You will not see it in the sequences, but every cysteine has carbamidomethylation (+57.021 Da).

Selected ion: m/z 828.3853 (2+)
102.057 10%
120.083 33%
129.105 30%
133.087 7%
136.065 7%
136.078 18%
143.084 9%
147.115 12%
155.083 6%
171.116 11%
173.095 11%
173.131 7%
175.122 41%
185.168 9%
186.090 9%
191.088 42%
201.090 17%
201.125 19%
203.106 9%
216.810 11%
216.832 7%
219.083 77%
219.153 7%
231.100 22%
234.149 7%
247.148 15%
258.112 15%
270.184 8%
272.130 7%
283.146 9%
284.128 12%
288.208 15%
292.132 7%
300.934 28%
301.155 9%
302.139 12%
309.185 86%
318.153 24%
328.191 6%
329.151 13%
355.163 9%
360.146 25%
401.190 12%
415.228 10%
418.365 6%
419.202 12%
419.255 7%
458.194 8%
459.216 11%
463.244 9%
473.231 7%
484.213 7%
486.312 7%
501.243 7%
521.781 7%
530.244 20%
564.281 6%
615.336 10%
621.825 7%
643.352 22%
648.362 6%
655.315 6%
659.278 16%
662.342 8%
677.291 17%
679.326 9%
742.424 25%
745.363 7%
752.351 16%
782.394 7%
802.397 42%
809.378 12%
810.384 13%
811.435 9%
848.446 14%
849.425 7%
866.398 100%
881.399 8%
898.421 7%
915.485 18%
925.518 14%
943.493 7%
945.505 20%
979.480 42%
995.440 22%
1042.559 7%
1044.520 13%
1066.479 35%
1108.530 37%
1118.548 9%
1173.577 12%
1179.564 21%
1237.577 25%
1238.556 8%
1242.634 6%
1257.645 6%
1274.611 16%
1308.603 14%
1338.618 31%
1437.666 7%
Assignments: 175.122 [y1 +R], 288.208 [y2 +I], 419.255 [y3 +M], 662.342 [y5 +NE], 809.378 [y6 +M(ox)], 866.398 [y7 +G], 979.480 [y8 +I], 1108.530 [y9 +E], 1237.577 [y10 +E], 1338.618 [y11 +T], 219.083 [b2 +SM], 318.153 [b3 +V], 419.202 [b4 +T], 677.291 [b6 +EE], 802.397 [y7-64], 915.485 [y8-64], 1173.577 [y10-64], 401.190 [b4-18], 659.278 [b6-18], 191.088 [a2], 360.146 [int TEE], 459.216 [int VTEE], 473.231 [int TEEI], 102.057 [Imm-E]
Top hit: SMVTEEIGM(ox)NEMIR - 0.95
Mods: oxidation on M9
Formula: C66H114N18O25S3
Calculated mass: 1654.7365 Da
Precursor error: +11.8 ppm
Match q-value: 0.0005
From protein: Component of an iron-sulfur oxidase (lutB, A0A1D2KNF7)
Position in protein: 114-127
Precursor neutral mass: 1654.756 Da
Order taken from the database: S1-M2, N10-E11

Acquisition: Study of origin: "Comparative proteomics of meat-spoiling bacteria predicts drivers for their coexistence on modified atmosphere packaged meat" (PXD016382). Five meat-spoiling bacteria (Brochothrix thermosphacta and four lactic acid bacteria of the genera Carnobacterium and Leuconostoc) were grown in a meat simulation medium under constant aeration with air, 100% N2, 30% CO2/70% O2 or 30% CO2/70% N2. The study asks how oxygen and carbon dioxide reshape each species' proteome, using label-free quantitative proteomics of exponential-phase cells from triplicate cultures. Experimental condition: material: bacterial cells; medium: meat simulation medium; time: exponential growth phase. For digestion, trypsin was used. The spectra come from Q Exactive HF-X, and fragmentation was by HCD.